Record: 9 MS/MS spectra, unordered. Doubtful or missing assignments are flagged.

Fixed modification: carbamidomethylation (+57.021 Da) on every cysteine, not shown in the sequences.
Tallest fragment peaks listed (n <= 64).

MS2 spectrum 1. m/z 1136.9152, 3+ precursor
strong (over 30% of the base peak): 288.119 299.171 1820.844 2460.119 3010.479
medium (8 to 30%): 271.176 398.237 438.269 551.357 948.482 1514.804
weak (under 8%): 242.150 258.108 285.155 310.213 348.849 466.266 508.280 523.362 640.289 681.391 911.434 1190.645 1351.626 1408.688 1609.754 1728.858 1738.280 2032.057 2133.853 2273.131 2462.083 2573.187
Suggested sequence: NALVPVIQLPAVEQDPDAYRDYGSDSKFTAK isolated at M+1
Match confidence: weak
Annotated peaks: internal-IQ 242.15 | internal-EQ 258.11 | a3 271.18 | b3 299.17 | internal-LVP 310.21 | b4 398.24 | internal-PVIQ 438.27 | y4 466.27 | internal-PVIQL 551.36 | internal-PAVEQD 640.29 | y6 681.39 | y16 1820.84 | y22 2460.12 | y23 2573.19 | y27 3010.48

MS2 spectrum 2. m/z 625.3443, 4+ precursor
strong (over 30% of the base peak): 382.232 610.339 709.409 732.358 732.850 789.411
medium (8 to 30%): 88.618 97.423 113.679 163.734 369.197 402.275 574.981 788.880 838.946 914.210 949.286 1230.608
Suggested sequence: REYRTELADTLDLVIVGALHGR isolated at M+1
Match confidence: weak
Annotated peaks: y3 369.20 | y6 610.34 | y7 709.41 | b12^2 732.36

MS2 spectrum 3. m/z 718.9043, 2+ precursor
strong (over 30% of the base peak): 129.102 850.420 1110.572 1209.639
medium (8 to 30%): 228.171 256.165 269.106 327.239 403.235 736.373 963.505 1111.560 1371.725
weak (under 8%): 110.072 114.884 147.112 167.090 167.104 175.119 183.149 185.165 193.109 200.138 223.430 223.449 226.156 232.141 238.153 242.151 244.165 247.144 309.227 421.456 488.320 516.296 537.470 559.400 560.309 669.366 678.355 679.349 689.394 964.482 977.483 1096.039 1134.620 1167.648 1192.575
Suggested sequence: VKVFINGYGNIGR
Match confidence: very strong
Annotated peaks: y1 175.12 | b2 228.17 | y2 232.14 | internal-VF 247.14 | b3-H2O 309.23 | b3 327.24 | y5 516.30 | y12^2 669.37 | y6 679.35 | y7 736.37 | y8 850.42 | y9 963.51 | y10 1110.57 | y11 1209.64

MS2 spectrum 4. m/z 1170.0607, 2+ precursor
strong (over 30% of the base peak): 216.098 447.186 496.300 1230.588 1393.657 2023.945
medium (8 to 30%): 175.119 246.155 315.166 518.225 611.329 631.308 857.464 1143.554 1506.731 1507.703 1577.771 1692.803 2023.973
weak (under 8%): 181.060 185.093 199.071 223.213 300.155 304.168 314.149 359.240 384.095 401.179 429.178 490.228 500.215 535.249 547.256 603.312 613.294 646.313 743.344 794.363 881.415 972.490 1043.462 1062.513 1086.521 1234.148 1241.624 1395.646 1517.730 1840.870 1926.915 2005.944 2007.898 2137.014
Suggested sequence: SQVPSFDALYSGNDFVDHLAR isolated at M+1
Match confidence: very strong
Annotated peaks: y1 175.12 | internal-PS 185.09 | b2-NH3 199.07 | b2 216.10 | y2 246.16 | internal-DAL 300.16 | b3 315.17 | y3 359.24 | internal-PSFD 447.19 | y4 496.30 | internal-PSFDA 518.23 | y5 611.33 | internal-PSFDAL 631.31 | b6 646.31 | y7 857.46 | y8 972.49 | y10 1143.55 | y11 1230.59 | y12 1393.66 | y13 1506.73 | y14 1577.77 | y15 1692.80 | y17 1926.92 | y18-H2O 2005.94 | y18 2023.95

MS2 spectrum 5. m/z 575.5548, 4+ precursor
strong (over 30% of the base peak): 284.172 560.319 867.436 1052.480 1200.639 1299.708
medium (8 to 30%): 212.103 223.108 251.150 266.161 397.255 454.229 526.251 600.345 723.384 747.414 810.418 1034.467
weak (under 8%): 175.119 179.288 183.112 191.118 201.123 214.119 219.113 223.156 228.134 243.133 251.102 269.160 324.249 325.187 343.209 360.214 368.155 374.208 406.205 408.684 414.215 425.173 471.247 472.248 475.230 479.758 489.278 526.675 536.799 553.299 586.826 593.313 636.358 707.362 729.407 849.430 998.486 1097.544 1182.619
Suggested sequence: RVSEKFPNLEVMGSYYLHK isolated at M+2
Match confidence: strong
Annotated peaks: internal-PN 212.10 | internal-SY-CO 223.11 | internal-LH-CO 223.16 | internal-NL 228.13 | internal-LE 243.13 | internal-SY 251.10 | internal-LH 251.15 | y2-H2O 266.16 | y2 284.17 | internal-PNL 325.19 | b3 343.21 | b6^2 374.21 | y3 397.26 | internal-YLH 414.22 | internal-PNLE 454.23 | b8-NH3^2 471.25 | b4 472.25 | b8^2 479.76 | internal-PNLEV 553.30 | y4 560.32 | b5 600.35 | b12-NH3^2 707.36 | y5 723.38 | b6-H2O 729.41 | b6 747.41 | y6 810.42 | y14^2 849.43 | y7 867.44 | y8 998.49 | y9 1097.54 | b10-H2O 1182.62 | b10 1200.64 | b11 1299.71

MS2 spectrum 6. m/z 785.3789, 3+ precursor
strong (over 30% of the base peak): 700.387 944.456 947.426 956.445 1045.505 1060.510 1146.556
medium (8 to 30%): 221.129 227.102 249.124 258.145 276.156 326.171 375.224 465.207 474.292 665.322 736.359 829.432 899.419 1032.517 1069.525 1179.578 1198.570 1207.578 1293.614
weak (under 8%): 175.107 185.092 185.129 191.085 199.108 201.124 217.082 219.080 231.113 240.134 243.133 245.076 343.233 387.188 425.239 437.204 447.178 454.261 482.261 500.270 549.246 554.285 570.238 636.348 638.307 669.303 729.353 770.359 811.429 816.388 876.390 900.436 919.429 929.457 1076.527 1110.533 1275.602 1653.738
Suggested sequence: MSSSRPETAIFTTDEPEVVEK isolated at M+1
Match confidence: very strong
Annotated peaks: internal-AI 185.13 | a2 191.09 | internal-PE-CO 199.11 | internal-TD 217.08 | b2 219.08 | internal-FT-CO 221.13 | internal-PE 227.10 | internal-FT-H2O 231.11 | internal-DE 245.08 | internal-FT 249.12 | y2-H2O 258.15 | y2 276.16 | internal-PEV 326.17 | y3 375.22 | internal-PEVV 425.24 | b9-H2O^2 465.21 | y4 474.29 | b5 549.25 | internal-PEVVE 554.29 | y11-H2O^2 638.31 | y6 700.39 | y7 829.43 | b8 876.39 | a9 919.43 | y8 944.46 | b9 947.43 | a10 1032.52 | y9 1045.51 | b10 1060.51 | y10 1146.56 | a11 1179.58 | b11 1207.58 | y11-H2O 1275.60 | y11 1293.61 | b15 1653.74

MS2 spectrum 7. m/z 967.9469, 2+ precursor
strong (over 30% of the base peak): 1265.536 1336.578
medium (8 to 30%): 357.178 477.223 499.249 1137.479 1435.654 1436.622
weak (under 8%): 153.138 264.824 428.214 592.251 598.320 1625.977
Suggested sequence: AGLDAAVAGATCGQVDAACR isolated at M+1
Match confidence: strong
Annotated peaks: b4 357.18 | b5 428.21 | y4 477.22 | b6 499.25 | y5 592.25 | b7 598.32 | y10 1137.48 | y12 1265.54 | y13 1336.58 | y14 1435.65

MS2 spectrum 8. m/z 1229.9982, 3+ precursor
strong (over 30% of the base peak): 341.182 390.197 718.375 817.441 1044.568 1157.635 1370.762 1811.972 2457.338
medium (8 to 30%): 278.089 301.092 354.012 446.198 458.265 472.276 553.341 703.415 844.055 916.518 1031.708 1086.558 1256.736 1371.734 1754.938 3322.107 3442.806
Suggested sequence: SISALVSGGEANAGPPLGPALGPM(ox)GVNVLQVVNTINEK isolated at M+1
Match confidence: very weak
Alternative assignments: SISALVSGGEANAGPPLGP(ox)ALGPMGVNVLQVVNTINEK isolated at M+1 (very weak); SISALVSGGEANAGP(ox)PLGPALGPMGVNVLQVVNTINEK isolated at M+1 (very weak); SISALVSGGEANAGPP(ox)LGPALGPMGVNVLQVVNTINEK isolated at M+1 (very weak)
Same sequence; the site is what is uncertain.
Annotated peaks (best match): b4-H2O 341.18 | y3 390.20 | b5 472.28 | b6-H2O 553.34 | y6 718.38 | y7 817.44 | y8 916.52 | y9 1044.57 | b12 1086.56 | y10 1157.64 | y11 1256.74 | y12 1370.76

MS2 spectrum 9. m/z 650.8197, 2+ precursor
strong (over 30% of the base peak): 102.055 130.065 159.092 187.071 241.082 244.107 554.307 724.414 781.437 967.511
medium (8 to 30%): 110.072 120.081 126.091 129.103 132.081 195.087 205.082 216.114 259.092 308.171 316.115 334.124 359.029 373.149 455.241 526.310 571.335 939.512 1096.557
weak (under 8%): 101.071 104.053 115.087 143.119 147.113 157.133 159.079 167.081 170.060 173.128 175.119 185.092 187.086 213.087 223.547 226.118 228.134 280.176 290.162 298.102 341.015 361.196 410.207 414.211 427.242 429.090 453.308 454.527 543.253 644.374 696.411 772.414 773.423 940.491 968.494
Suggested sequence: HGLFVK(ac)GWEEG
Match confidence: strong
Annotated peaks: immonium E 102.06 | immonium H 110.07 | immonium F 120.08 | immonium K(ac)-NH3 126.09 | immonium K(ac) 143.12 | immonium W 159.09 | y2-H2O 187.07 | b2 195.09 | y2 205.08 | internal-GW-CO 216.11 | internal-K(ac)G 228.13 | internal-EE-H2O 241.08 | internal-GW 244.11 | internal-EE 259.09 | a3 280.18 | b3-H2O 290.16 | b3 308.17 | y3-H2O 316.12 | y3 334.12 | internal-GWE 373.15 | internal-K(ac)GW 414.21 | a4 427.24 | b4 455.24 | a5 526.31 | internal-K(ac)GWE 543.25 | b5 554.31 | b6 724.41 | b7 781.44 | b8 967.51 | b9 1096.56

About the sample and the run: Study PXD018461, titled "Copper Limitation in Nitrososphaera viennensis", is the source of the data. This one is from Nitrososphaera viennensis EN76. Biomass filtered, bead-beating lysis, TRIzol protein extraction, methanol/acetone wash, in-solution Lys-C/trypsin digestion, desalting; 0.5 µg peptides on EASY-Spray C18, label-free DDA HCD on Q Exactive Plus. Cleavage enzyme: trypsin. The measurements were made on Q Exactive Plus. Note that fragments of known charge are reported as if singly charged.